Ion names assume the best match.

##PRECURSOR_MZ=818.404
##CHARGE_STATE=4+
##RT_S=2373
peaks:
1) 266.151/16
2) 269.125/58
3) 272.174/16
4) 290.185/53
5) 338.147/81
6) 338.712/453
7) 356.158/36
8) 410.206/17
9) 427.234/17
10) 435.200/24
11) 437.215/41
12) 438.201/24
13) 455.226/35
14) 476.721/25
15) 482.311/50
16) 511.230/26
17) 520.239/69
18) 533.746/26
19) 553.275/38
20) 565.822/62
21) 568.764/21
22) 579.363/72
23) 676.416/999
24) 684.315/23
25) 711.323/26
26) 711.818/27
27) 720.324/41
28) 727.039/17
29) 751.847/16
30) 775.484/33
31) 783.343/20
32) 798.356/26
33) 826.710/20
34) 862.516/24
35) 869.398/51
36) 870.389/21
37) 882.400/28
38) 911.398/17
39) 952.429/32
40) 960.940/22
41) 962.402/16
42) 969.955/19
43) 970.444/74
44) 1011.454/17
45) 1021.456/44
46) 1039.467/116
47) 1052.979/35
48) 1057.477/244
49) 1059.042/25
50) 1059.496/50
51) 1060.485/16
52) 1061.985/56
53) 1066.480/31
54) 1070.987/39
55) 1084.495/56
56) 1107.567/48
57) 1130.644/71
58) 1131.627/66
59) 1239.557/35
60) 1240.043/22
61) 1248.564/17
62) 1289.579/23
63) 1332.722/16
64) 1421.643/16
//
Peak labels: 676.416 y(6)+, 338.712 y(6)++, 1057.477 b(10)+, 1039.467 b(10)-H2O+, 970.444 b(9)+, 579.363 y(5)+, 1130.644 y(11)+, 520.239 b(10)-H2O++, 565.822 y(11)++, 269.125 int(PGN), 1061.985 b(22)-H2O++, 290.185 y(5)++, 869.398 b(8)+, 482.311 y(4)+, 1107.567 y(23)++, 1070.987 b(22)++, 553.275 b(5)+, 356.158 int(PGNS), 1239.557 b(26)-H2O++, 455.226 int(PGNSV), 775.484 y(7)+, 952.429 b(9)-H2O+, 798.356 b(7)+, 476.721 b(9)-H2O++, 1059.042 y(22)++, 435.200 b(8)++, 862.516 y(8)+, 684.315 b(6)+, 1289.579 b(27)-NH3++, 1240.043 b(26)-NH3++, 960.940 b(20)-H2O++, 568.764 b(11)-H2O++, 410.206 int(PPAGS), 1011.454 b(21)-H2O++, 911.398 b(19)-H2O++, 1248.564 b(26)++, 266.151 int(PPA), 272.174 y(2)+, 1332.722 y(13)+
Shortlist: {"THTNVMNATSPPAGSN[+0.9840]GNSVTTPGNSVPPPLPR": "75%", "THTNVMNATSPPAGSNGN[+0.9840]SVTTPGNSVPPPLPR": "15%"}
Same sequence; the site is what is uncertain.
Protein match: WD repeat-containing protein 20 (WDR20, Q8TBZ3)
Taxon: Homo sapiens
Neutral mass: 3269.587 Da

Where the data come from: The sample under study is from Homo sapiens. Proteolytic enzyme: trypsin. The peptide ions were fragmented by HCD.